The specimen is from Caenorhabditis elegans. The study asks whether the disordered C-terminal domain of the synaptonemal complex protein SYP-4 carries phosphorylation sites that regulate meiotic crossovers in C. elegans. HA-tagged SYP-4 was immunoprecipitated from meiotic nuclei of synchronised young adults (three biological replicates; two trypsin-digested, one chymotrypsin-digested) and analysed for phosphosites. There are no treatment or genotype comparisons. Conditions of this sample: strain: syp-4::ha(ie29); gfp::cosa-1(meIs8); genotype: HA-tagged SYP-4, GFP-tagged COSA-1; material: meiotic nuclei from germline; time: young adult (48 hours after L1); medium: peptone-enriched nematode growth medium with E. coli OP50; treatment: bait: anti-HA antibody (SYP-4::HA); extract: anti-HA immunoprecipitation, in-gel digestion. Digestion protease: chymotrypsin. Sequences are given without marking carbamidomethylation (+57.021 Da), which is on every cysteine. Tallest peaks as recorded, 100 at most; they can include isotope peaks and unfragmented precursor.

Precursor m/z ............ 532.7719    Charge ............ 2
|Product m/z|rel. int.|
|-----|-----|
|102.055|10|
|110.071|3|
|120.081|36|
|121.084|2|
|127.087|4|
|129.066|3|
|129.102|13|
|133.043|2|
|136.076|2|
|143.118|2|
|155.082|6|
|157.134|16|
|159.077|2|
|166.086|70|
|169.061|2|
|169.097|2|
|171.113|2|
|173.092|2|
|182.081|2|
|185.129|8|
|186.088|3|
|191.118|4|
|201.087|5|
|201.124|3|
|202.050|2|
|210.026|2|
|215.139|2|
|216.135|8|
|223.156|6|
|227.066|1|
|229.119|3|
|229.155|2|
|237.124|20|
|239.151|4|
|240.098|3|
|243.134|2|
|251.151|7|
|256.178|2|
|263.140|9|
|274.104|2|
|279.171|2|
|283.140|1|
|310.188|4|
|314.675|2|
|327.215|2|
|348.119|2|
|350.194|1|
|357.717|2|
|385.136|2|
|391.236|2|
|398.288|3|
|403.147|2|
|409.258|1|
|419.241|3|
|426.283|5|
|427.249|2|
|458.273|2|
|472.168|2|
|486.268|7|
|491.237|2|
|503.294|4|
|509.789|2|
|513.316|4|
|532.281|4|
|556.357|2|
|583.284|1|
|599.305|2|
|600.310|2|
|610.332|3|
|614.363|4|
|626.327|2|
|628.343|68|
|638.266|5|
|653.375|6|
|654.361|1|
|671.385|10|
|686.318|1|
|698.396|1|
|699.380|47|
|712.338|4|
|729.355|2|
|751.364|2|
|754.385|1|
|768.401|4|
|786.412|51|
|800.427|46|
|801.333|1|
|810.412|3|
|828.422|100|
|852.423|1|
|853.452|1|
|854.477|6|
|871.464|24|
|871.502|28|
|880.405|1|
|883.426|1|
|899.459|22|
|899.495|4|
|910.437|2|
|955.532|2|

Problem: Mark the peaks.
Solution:
mz,ion
166.086,y1
237.124,y2
256.178,b2
327.215,b3
426.283,b4
513.316,b5
628.343,b6
314.675,b6++
699.380,b7
350.194,b7++
828.422,b8
899.459,b9
239.151,b2-NH3
310.188,b3-NH3
409.258,b4-NH3
610.332,b6-H2O
810.412,b8-H2O
398.288,a4
671.385,a7
800.427,a8
871.464,a9
143.118,int(AV-CO)
171.113,int(AV)
173.092,int(AE-CO)
201.087,int(AE)
274.104,int(SDA)
403.147,int(SDAE)
102.055,immonium E
120.081,immonium F
121.084,immonium F 13C

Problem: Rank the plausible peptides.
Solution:
* VRAVSDAEAF [almost certain, 99%]

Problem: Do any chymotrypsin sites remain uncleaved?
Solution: Zero missed sites.